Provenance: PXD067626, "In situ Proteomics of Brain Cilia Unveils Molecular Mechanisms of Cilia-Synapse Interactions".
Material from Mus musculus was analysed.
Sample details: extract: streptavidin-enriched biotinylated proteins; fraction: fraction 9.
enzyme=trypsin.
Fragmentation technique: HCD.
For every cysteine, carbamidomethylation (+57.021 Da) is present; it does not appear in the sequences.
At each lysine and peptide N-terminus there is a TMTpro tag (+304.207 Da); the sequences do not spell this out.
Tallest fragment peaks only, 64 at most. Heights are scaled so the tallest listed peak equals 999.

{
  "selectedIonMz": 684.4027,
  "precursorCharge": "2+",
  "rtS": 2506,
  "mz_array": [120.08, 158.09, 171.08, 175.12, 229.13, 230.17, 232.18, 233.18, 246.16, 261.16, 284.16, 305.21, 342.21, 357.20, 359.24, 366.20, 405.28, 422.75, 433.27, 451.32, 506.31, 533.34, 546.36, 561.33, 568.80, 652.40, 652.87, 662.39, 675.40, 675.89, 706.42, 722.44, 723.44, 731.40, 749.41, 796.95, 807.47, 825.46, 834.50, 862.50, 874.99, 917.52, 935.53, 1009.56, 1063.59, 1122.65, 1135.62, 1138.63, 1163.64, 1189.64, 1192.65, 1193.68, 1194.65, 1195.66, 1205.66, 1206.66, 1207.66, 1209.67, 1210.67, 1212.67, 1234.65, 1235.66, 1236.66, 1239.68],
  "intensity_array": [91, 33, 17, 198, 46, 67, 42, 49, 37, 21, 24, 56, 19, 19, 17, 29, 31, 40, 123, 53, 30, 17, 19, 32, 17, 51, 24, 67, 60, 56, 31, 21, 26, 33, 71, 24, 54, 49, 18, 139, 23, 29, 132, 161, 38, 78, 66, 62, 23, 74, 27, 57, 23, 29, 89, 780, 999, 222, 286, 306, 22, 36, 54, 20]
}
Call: QQTSLFIAR
Certainty: near certain, 99%
Could also be: -
PTMs: only the fixed ones; Precursor error: +1.1 ppm; Share of listed intensity explained: 31%; Protein match: Cytoskeleton-associated protein 5 (Ckap5, A2AGT5); Taxon: Mus musculus; Neutral mass: 1366.791 Da
Annotated peaks:
175.12 → y1
1009.56 → b6
862.50 → b5
935.53 → y8
433.27 → b1
120.08 → F immonium
1122.65 → b7
749.41 → b4
662.39 → b3
675.40 → prec-H2O++
1193.68 → b8
305.21 → tag ion
675.89 → prec-NH3++
807.47 → y7
229.13 → y2-NH3
246.16 → y2
731.40 → b4-H2O
158.09 → y1-NH3
561.33 → b2
706.42 → y6
405.28 → a1
506.31 → y4
917.52 → y8-H2O
342.21 → y3-NH3
834.50 → a5
359.24 → y3